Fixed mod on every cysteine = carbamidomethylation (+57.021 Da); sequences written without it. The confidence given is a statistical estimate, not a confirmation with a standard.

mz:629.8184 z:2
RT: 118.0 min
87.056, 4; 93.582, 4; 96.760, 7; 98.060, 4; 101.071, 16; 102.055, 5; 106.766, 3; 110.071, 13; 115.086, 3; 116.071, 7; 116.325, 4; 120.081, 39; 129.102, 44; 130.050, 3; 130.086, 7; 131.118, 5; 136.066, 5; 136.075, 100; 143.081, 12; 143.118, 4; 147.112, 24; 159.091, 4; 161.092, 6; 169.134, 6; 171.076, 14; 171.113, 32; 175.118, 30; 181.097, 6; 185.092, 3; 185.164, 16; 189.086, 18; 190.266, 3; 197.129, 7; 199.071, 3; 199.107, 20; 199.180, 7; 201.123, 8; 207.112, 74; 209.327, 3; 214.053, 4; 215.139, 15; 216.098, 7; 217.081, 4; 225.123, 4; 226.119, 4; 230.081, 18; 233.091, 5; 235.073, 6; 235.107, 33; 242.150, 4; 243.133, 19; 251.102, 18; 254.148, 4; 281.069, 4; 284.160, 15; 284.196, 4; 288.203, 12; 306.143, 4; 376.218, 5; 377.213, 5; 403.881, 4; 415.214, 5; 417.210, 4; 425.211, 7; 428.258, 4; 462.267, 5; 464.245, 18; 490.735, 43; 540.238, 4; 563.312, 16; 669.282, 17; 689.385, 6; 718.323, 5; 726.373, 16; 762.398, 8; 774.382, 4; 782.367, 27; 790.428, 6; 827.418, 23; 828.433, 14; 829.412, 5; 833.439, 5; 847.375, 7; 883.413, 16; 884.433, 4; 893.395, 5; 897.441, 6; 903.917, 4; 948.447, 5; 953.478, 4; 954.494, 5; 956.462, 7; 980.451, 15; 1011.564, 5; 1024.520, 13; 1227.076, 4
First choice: AYAYTVDVTQK (80%)
Assigned peaks: 147.112: y1; 376.218: y3; 689.385: y6; 790.428: y7; 1024.520: y9; 235.107: b2; 306.143: b3; 883.413: b8; 129.102: y1-H2O; 130.086: y1-NH3; 207.112: a2; 415.214: int. TVDV; 101.071: immonium Q; 136.075: immonium Y
Apparently also in the isolation window: STLETYVSTTR, charge 2, m/z 629.32; its peaks: 175.118: y1; 189.086: b2; 377.213: y3; 464.245: y4; 563.312: y5; 726.373: y6; 827.418: y7; 956.462: y8

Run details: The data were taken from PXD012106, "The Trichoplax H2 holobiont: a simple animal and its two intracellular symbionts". Species: Trichoplax sp. H2. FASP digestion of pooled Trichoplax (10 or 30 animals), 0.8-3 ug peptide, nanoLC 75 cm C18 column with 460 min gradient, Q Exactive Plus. The sample: material: whole animals. Proteins were digested with trypsin. Peptides were fragmented with HCD.